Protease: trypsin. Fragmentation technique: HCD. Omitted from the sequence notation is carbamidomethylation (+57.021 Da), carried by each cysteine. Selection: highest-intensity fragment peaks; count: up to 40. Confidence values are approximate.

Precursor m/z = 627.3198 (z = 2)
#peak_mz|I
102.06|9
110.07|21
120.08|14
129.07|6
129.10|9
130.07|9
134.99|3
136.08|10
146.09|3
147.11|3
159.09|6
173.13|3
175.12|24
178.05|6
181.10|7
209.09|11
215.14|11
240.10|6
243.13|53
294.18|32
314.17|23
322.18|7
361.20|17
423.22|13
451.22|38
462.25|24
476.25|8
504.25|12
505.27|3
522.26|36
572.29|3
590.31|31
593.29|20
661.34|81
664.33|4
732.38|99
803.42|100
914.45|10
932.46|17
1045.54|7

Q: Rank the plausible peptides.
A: [Gln->pyro-Glu]-QPLEAAAQTWR
Confidence: confident

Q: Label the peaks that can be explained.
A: 175.12 -> y1, 361.20 -> y2, 462.25 -> y3, 590.31 -> y4, 661.34 -> y5, 732.38 -> y6, 803.42 -> y7, 932.46 -> y8, 1045.54 -> y9, 209.09 -> b2, 322.18 -> b3, 451.22 -> b4, 522.26 -> b5, 593.29 -> b6, 664.33 -> b7, 572.29 -> y4-H2O, 914.45 -> y8-H2O, 504.25 -> b5-H2O, 181.10 -> a2, 294.18 -> a3, 423.22 -> a4, 215.14 -> internal LE-CO, 243.13 -> internal LE, 314.17 -> internal LEA, 102.06 -> Imm-E, 159.09 -> Imm-W

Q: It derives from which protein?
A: General transcription factor 3C polypeptide 5 (GTF3C5, Q9Y5Q8), residues 229 to 239.

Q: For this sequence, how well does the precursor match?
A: The expected m/z is 627.3173, making the error +4.0 ppm.

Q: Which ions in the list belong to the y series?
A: y1, y2, y3, y4, y5, y6, y7, y8 and y9.

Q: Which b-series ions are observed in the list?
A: b2, b3, b4, b5, b6 and b7.